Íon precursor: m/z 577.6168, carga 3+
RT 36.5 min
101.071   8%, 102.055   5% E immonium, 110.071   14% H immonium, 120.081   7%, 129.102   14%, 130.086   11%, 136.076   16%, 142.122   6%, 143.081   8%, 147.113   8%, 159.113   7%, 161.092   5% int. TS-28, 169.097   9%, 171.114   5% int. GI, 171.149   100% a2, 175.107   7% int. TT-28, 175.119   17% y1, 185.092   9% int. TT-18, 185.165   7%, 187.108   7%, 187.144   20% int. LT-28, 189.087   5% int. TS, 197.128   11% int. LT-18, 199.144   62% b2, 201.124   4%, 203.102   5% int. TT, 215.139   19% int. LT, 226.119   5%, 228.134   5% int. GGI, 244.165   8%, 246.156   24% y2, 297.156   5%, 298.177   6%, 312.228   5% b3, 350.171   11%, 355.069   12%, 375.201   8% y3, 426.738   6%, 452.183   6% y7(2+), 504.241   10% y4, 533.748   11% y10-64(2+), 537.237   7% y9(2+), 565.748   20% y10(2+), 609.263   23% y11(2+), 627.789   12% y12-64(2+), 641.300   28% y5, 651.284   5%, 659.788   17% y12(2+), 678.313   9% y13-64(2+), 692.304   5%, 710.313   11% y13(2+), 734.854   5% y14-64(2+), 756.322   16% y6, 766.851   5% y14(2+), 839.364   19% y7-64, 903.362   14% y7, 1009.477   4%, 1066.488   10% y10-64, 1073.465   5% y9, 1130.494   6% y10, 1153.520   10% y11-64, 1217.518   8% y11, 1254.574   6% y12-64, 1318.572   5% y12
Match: VVLTTSGGIM[Oxidation]DHEEAR
Confidence: very high
Theoretical neutral mass: 1729.8305 Da; Mass error: -1.1 ppm; Bonds covered: 13 of 15; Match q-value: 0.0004; Residues whose order the peaks leave open: G8-I9

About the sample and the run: Sample organism: Drosophila melanogaster. Protease: trypsin. Setup: Q Exactive, HCD.